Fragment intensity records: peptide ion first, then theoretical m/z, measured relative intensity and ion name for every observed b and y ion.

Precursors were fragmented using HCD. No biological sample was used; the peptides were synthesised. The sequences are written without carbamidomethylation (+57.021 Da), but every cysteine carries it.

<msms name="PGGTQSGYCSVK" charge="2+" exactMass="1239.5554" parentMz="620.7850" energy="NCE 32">
<peak_mz>147.11 155.08 212.10 246.18 313.15 333.21 441.21 493.24 528.24 585.26 656.31 713.33 748.33 800.36 908.36 928.42 995.39 1029.47 1086.49 1094.46 1143.51</peak_mz>
<intensity>38 47 42 15 24 20 19 28 9 10 12 44 10 90 6 32 9 19 47 5 100</intensity>
<label>"y1" "b2" "b3" "y2" "b4" "y3" "b5" "y4" "b6" "b7" "y5" "y6" "b8" "y7" "b9" "y8" "b10" "y9" "y10" "b11" "y11"</label>
</msms>

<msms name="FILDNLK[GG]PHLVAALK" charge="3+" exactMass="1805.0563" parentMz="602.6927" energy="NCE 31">
<peak_mz>147.11 260.20 261.16 331.23 374.24 402.27 424.77 489.27 501.34 545.84 602.38 659.40 716.92 751.48 773.46 830.00 848.54 1090.67</peak_mz>
<intensity>11 6 52 4 3 6 7 3 2 15 14 22 33 5 100 12 75 10</intensity>
<label>"y1" "y2" "b2" "y3" "b3" "y4" "y8++" "b4" "y5" "y9++" "y10++" "y11++" "y12++" "y7" "y13++" "y14++" "y8" "y9"</label>
</msms>

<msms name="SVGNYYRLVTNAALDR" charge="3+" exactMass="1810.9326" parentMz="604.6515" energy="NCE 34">
<peak_mz>175.12 187.11 244.13 290.15 358.17 403.23 474.27 545.30 564.83 577.30 646.36 659.35 727.89 760.39 784.91 813.42 819.42 840.40 859.46 953.48 972.55 1052.55</peak_mz>
<intensity>32 19 4 2 2 5 11 7 2 1 12 10 10 19 9 100 2 1 6 2 5 2</intensity>
<label>"y1" "b2" "b3" "y2" "b4" "y3" "y4" "y5" "y10++" "b10++" "y11++" "y6" "y12++" "y7" "y13++" "y14++" "b15++" "b7" "y8" "b8" "y9" "b9"</label>
</msms>

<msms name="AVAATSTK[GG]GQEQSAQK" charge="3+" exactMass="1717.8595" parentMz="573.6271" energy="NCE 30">
<peak_mz>147.11 171.11 242.15 275.17 313.19 346.21 433.24 515.27 559.28 561.30 609.81 653.32 690.34 703.85 739.37 774.88 818.40 824.42 875.42 1117.56 1218.61 1305.64</peak_mz>
<intensity>8 55 24 5 4 5 12 1 13 10 17 30 15 44 30 100 6 2 45 11 4 3</intensity>
<label>"y1" "b2" "b3" "y2" "b4" "y3" "y4" "b10++" "y9++" "y5" "y10++" "y11++" "y6" "y12++" "y13++" "y14++" "y7" "y15++" "y8" "y9" "y10" "y11"</label>
</msms>

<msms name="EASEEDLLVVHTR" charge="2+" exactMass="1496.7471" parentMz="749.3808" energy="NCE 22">
<peak_mz>175.12 201.09 276.17 288.12 413.23 417.16 512.29 541.30 546.20 605.82 611.36 649.34 661.23 684.86 724.45 774.32 837.53 887.40 952.56 986.47 1081.60 1085.54 1210.64 1222.59 1297.67 1323.64</peak_mz>
<intensity>13 6 28 5 78 9 100 4 8 10 72 65 19 16 54 25 32 29 39 34 25 18 8 14 13 6</intensity>
<label>"y1" "b2" "y2" "b3" "y3" "b4" "y4" "y9++" "b5" "y10++" "y5" "y11++" "b6" "y12++" "y6" "b7" "y7" "b8" "y8" "b9" "y9" "b10" "y10" "b11" "y11" "b12"</label>
</msms>

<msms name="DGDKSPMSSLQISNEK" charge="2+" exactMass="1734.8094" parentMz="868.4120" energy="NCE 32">
<peak_mz>147.11 173.06 276.16 288.08 390.20 416.18 477.23 503.21 590.31 617.31 718.37 724.87 810.90 818.33 831.46 918.49 1005.52 1018.45 1136.56 1146.51 1233.61 1320.65</peak_mz>
<intensity>12 4 5 8 10 23 36 61 16 5 12 9 12 4 7 11 20 5 10 9 100 38</intensity>
<label>"y1" "b2" "y2" "b3" "y3" "b4" "y4" "b5" "y5" "y11++" "y6" "y13++" "y15++" "b8" "y7" "y8" "y9" "b10" "y10" "b11" "y11" "y12"</label>
</msms>

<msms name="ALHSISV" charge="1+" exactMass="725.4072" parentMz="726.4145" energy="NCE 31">
<peak_mz>205.12 322.19 409.22 522.30 542.29 609.34 655.38</peak_mz>
<intensity>5 100 84 16 30 16 4</intensity>
<label>"y2" "b3" "b4" "b5" "y5" "b6" "y6"</label>
</msms>

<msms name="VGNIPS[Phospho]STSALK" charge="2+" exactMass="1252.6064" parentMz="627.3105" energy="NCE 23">
<peak_mz>147.11 157.10 271.14 384.22 418.27 435.70 481.28 492.24 519.31 549.27 870.40 983.48 1107.51 1154.55</peak_mz>
<intensity>3 1 30 31 1 4 1 1 1 3 100 4 2 1</intensity>
<label>"y1" "b2" "b3" "b4" "y4" "y8++" "b5" "y9++" "y5" "y10++" "y8" "y9" "b11" "y11"</label>
</msms>

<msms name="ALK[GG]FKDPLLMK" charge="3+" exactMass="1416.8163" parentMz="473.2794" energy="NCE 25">
<peak_mz>147.11 185.13 278.15 301.19 351.72 358.70 391.24 409.23 422.75 427.27 457.76 496.29 504.32 514.30 570.84 574.33 601.37 617.35 673.90 702.43 716.40 817.46 844.50 991.56 1027.59</peak_mz>
<intensity>7 13 7 14 2 2 8 11 3 9 1 17 4 2 2 4 38 100 24 1 13 5 3 2 1</intensity>
<label>"y1" "b2" "y2" "y5++" "b5++" "y6++" "y3" "b6++" "y7++" "b3" "b7++" "y8++" "y4" "b8++" "b9++" "b4" "y5" "y9++" "y10++" "b5" "y6" "b6" "y7" "y8" "b8"</label>
</msms>